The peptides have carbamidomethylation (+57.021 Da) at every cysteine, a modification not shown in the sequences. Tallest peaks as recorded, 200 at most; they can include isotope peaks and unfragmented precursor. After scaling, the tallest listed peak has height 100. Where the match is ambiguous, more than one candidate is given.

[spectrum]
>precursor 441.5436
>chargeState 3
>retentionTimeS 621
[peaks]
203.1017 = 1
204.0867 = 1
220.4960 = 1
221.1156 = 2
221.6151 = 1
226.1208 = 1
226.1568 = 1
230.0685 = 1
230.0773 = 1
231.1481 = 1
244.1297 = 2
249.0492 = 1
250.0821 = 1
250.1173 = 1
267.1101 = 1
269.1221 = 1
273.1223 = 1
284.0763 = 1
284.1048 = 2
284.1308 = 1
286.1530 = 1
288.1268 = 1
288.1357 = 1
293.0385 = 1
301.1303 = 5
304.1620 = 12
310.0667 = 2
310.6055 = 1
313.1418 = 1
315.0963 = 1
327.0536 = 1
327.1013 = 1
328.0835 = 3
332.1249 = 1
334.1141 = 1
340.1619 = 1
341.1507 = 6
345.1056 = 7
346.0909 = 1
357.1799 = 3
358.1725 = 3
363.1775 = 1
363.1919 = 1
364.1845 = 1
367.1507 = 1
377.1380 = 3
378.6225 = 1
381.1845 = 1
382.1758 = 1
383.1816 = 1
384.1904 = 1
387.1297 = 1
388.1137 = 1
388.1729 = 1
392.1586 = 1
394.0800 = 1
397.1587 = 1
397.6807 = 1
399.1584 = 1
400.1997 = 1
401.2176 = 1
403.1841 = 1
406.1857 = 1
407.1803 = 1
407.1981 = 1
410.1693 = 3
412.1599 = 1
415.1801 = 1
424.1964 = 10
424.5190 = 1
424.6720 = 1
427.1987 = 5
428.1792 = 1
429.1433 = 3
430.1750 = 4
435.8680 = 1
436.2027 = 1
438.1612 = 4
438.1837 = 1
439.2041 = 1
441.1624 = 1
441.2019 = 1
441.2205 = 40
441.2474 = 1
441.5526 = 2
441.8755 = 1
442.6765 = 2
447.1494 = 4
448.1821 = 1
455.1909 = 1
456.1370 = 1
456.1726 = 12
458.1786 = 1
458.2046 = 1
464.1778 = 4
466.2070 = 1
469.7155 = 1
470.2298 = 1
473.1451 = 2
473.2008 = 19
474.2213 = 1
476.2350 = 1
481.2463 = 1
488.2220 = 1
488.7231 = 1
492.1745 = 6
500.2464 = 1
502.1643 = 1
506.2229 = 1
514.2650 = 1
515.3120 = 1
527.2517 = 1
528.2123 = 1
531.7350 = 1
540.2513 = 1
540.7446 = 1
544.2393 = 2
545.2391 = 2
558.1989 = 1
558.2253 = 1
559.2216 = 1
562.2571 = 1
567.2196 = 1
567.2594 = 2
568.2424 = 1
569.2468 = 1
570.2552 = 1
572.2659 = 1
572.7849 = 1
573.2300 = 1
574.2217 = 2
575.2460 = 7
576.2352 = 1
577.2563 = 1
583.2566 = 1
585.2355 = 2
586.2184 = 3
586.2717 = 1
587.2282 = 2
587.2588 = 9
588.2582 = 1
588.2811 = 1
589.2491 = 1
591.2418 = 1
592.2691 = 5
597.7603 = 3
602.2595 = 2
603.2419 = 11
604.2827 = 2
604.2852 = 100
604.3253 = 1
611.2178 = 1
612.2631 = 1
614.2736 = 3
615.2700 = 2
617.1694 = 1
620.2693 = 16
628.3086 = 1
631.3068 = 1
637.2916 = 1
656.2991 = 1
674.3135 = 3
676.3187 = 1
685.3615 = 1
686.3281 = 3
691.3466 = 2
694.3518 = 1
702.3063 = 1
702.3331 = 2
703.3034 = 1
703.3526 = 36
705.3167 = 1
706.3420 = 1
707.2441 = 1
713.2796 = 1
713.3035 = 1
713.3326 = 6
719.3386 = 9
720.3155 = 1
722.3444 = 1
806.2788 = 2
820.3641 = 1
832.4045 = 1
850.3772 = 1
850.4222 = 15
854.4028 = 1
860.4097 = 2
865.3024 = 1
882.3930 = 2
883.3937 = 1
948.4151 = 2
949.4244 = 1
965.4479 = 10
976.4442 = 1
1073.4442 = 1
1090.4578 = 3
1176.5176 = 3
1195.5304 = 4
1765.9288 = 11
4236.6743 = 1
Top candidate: KDNDFVYHER, 99%
Modified residues: none | Formula: C58H83N17O19 | Calculated monoisotopic mass: 1321.6051 Da | Matched intensity: 42% | Bonds covered: 8 of 9
Assigned peaks: 221.1156 = y3++; 221.6151 = y3++ iso1; 226.1208 = b2-H2O; 230.0773 = int DN; 244.1297 = b2; 267.1101 = int HE; 286.1530 = y2-H2O; 301.1303 = int YH; 304.1620 = y2; 340.1619 = b3-H2O; 341.1507 = b3-NH3; 345.1056 = int DND; 358.1725 = b3; 400.1997 = int VYH; 412.1599 = int YHE-H2O; 424.1964 = y3-NH3; 430.1750 = int YHE; 435.8680 = precursor-NH3+++; 436.2027 = precursor-NH3+++ iso1; 455.1909 = b4-H2O; 456.1726 = b4-NH3; 473.2008 = b4; 474.2213 = y7-H2O++; 492.1745 = int DNDF; 531.7350 = y8-NH3++; 540.2513 = y8++; 586.2717 = y4-H2O; 587.2588 = y4-NH3; 588.2582 = y4-NH3 iso1; 589.2491 = y9-NH3++; 592.2691 = a5; 597.7603 = y9++; 602.2595 = b5-H2O; 603.2419 = b5-NH3; 604.2827 = y4; 620.2693 = b5; 686.3281 = y5-NH3; 691.3466 = a6; 702.3063 = b6-NH3; 703.3034 = b6-NH3 iso1; 703.3526 = y5; 719.3386 = b6; 832.4045 = y6-H2O; 850.4222 = y6; 854.4028 = a7; 882.3930 = b7; 883.3937 = b7 iso1; 948.4151 = y7-NH3; 949.4244 = y7-NH3 iso1; 965.4479 = y7; 1176.5176 = y9-H2O

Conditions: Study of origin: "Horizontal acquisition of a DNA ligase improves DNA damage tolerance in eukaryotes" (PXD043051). Derived from Adineta vaga. Conditions of this sample: material: whole animal soluble protein extract. Digested with trypsin. Which instrument? timsTOF Pro.